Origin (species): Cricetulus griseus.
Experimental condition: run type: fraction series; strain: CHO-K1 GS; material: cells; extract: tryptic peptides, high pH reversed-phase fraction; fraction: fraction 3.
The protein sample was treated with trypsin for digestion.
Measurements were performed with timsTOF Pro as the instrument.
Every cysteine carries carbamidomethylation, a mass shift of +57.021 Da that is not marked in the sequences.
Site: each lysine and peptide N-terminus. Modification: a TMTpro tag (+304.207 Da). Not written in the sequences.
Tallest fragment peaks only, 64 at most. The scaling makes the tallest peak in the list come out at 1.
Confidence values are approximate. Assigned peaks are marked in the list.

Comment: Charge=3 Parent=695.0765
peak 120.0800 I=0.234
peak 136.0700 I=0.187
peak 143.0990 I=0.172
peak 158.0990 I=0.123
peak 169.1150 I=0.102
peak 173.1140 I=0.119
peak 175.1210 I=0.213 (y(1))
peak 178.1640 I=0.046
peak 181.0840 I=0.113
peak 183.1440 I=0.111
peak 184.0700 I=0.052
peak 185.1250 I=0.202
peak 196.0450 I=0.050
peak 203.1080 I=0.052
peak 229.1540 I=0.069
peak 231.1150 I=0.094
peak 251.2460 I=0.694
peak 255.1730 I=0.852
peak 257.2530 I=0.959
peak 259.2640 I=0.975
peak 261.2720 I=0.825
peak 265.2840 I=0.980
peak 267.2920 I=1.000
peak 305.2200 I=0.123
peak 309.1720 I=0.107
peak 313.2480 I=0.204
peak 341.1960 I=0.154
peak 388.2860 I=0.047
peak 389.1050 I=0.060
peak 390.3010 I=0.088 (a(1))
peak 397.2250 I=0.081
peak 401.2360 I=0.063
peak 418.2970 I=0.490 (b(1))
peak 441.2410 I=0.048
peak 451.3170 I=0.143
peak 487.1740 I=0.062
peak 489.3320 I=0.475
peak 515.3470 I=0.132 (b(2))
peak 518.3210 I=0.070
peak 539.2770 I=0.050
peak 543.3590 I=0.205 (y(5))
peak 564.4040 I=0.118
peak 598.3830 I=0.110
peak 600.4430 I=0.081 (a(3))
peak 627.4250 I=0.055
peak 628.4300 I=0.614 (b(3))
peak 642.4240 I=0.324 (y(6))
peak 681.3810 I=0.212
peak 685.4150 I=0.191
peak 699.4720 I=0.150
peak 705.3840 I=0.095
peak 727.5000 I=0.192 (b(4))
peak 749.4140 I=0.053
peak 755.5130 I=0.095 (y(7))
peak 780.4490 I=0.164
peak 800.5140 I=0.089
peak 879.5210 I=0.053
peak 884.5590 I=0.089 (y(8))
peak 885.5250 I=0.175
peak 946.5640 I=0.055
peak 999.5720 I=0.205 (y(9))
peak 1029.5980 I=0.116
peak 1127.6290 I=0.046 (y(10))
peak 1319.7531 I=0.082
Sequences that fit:
- LPIVNDQDELVAIIAR (medium, 80%)
- LPIVNENDELVAIIAR (very low, 20%)